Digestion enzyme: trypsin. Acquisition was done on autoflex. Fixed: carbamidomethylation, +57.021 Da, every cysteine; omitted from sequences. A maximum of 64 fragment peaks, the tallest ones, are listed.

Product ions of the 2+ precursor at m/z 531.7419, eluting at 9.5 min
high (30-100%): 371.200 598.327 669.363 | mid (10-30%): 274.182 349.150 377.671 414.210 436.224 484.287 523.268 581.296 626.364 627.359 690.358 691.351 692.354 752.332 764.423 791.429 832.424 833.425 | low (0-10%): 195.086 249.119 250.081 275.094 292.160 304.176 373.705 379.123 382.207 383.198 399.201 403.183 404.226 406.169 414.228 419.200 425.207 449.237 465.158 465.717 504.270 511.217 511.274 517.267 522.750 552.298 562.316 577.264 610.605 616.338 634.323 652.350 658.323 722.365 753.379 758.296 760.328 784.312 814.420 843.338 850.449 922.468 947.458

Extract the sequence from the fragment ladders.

With m/z 531.7419 and charge 2+, the precursor has a neutral mass of 1061.469 Da.

The y series is read from the C-terminus and starts from water plus a proton (19.018):
y? 371.200: +352.182 = a stretch that the mass alone does not identify
y? 484.287: +113.087 = L/I
y? 598.327: +114.040 = N
y? 669.363: +71.036 = A
y? 832.424: +163.061 = Y
y? 947.458: +115.034 = D
How far from the last y ion to MH+? 115.02 = D

That gives DDYANL{352.182}; these steps do not settle the rest. Each L may be isoleucine.

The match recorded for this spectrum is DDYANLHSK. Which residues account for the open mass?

Gap 352.182 -> HSK (352.186)
Its calculated mass is 1061.478 Da, and the precursor gives 1061.469.

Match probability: 99%
Annotation: y6 = 669.363; y5 = 598.327; y3 = 371.200; y5-17 = 581.296; internal-ANLH = 436.224; y7 = 832.424; y4 = 484.287; internal-YAN = 349.150; y7-18 = 814.420; b4 = 465.158; y8 = 947.458; b7-18^2+ = 406.169; y8-17^2+ = 465.717